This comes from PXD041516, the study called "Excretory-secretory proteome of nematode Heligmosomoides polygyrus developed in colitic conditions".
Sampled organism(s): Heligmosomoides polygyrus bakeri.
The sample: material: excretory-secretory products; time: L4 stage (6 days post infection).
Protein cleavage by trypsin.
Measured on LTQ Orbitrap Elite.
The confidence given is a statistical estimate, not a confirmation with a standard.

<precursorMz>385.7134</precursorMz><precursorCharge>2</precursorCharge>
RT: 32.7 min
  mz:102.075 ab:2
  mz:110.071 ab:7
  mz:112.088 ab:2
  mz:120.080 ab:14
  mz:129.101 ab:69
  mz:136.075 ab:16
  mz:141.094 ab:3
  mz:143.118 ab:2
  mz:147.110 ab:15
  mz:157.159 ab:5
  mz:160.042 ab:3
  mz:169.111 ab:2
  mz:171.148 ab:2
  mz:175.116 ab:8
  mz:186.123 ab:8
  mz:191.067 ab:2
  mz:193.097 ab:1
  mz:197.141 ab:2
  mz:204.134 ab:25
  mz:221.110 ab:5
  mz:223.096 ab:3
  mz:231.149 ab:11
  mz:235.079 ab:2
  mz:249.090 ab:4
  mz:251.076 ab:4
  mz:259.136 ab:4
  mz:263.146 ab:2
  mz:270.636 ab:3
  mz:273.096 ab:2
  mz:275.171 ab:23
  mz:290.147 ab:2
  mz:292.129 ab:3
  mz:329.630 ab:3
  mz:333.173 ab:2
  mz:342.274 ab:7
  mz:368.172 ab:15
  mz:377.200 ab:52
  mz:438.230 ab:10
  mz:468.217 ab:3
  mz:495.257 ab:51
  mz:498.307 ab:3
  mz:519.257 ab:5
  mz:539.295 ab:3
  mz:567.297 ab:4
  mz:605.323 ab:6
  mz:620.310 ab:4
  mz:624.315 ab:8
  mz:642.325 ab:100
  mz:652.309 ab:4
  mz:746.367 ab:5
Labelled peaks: 642.325 y6 | 129.101 y1-H2O | 377.200 prec-NH3++ | 495.257 y5 | 204.134 y2 | 275.171 y3 | 136.075 imm Y | 147.110 y1 | 120.080 imm F | 438.230 y4 | 186.123 y2-H2O | 624.315 b6 | 567.297 b5 | 292.129 internal GYA | 539.295 a5
Leading candidate: KFGYAGK
Chance of being right: 0.99
Mods: none
Formula: C37H55N9O9
Share of listed intensity explained: 74%
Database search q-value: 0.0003
Measured neutral mass: 769.412 Da